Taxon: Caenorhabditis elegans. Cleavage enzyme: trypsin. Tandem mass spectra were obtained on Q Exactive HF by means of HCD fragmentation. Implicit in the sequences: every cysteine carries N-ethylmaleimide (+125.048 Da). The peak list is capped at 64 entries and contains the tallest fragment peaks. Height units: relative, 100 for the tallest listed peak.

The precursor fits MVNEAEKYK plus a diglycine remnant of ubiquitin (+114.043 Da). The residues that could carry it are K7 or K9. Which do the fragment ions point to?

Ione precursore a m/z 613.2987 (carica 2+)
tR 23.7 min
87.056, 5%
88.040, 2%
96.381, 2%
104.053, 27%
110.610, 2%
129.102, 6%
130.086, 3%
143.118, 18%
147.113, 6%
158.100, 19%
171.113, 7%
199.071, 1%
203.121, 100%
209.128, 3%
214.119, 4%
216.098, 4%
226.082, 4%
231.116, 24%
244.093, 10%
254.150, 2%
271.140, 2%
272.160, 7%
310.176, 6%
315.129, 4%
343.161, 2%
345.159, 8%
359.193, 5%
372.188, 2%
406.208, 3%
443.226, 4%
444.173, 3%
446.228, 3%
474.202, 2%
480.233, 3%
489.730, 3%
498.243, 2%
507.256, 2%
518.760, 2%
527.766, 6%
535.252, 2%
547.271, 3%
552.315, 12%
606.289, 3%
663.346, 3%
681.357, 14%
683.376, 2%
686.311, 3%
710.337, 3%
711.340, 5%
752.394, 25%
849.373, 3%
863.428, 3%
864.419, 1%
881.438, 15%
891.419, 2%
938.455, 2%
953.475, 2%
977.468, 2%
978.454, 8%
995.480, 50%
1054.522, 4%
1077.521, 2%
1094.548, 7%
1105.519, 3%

K7 is the site: MVNEAEK[+114.0429]YK. The signal assigned to y1 at 147.113 and y2 at 310.176 is compatible with K7 and not with K9.

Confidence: 0.99
Marked peaks:
147.113 → y1
310.176 → y2
552.315 → y3
681.357 → y4
752.394 → y5
881.438 → y6
995.480 → y7
498.243 → y7 2+
1094.548 → y8
231.116 → b2
345.159 → b3
474.202 → b4
129.102 → y1-H2O
130.086 → y1-NH3
663.346 → y4-H2O
863.428 → y6-H2O
864.419 → y6-NH3
977.468 → y7-H2O
978.454 → y7-NH3
489.730 → y7-NH3 2+
1077.521 → y8-NH3
203.121 → a2
214.119 → internal VN
216.098 → internal NE-CO
226.082 → internal NE-H2O
244.093 → internal NE
315.129 → internal NEA
343.161 → internal VNE
372.188 → internal EK[+114.0429]
406.208 → internal K[+114.0429]Y
443.226 → internal AEK[+114.0429]
444.173 → internal NEAE
535.252 → internal EK[+114.0429]Y
606.289 → internal AEK[+114.0429]Y
87.056 → imm(N)
104.053 → imm(M)